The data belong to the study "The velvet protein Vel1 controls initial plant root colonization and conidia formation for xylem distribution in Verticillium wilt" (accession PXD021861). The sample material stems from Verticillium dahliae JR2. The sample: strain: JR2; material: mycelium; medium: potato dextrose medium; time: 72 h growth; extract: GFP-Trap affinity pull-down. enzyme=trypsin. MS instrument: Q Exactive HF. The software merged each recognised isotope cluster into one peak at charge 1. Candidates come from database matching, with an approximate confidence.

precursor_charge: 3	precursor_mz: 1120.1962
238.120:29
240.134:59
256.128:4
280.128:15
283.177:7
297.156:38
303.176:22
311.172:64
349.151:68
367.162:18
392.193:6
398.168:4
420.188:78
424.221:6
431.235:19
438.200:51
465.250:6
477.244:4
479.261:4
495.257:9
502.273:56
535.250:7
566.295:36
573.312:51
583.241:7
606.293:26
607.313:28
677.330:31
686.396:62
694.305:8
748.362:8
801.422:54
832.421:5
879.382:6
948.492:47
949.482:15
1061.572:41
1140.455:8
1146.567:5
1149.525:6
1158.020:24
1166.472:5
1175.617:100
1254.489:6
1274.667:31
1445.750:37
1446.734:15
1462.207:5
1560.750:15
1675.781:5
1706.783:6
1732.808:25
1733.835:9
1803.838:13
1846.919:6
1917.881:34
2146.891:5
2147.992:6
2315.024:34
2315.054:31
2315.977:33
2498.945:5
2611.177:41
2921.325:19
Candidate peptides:
  (-17.03)-QAPSAPAAAPAQPAGGDNAGDDGNVNLFDLAAQQR (prob. 99%)
Modifications: cyclisation to pyroglutamate on the N-terminus; Chemical formula: C141H216N44O52; Calculated mass: 3357.5610 Da; Error: +1.7 ppm; Explained intensity: 82%; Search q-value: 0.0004; Observed mass: 3357.567 Da; Residues whose order the peaks leave open: Q1-P3, P10-Q12, P13-D17, G23-N24, Q34-R35
Ions assigned: 1175.617 -> y10, 420.188 -> b5-H2O, 349.151 -> b4-H2O, 311.172 -> internal APAA, 686.396 -> y6, 240.134 -> internal APA, 502.273 -> y4, 801.422 -> y7, 573.312 -> y5, 438.200 -> b5, 948.492 -> y8, 2611.177 -> y26, 1061.572 -> y9, 297.156 -> internal PAQ, 1445.750 -> y13, 1917.881 -> y18, 2315.054 -> y23, 677.330 -> b8, 1274.667 -> y11, 238.120 -> internal APS-H2O, 606.293 -> b7, 1732.808 -> y16, 1158.020 -> y23++, 303.176 -> y2, 2921.325 -> y30, 431.235 -> y3, 367.162 -> b4, 280.128 -> b3, 1560.750 -> y14, 1803.838 -> y17, 495.257 -> internal PSAPAA, 748.362 -> b9, 535.250 -> b6, 424.221 -> internal PSAPA, 1149.525 -> y23-NH3++, 1675.781 -> y15, 479.261 -> internal PAAAPA, 398.168 -> internal PAGGD, 256.128 -> internal APS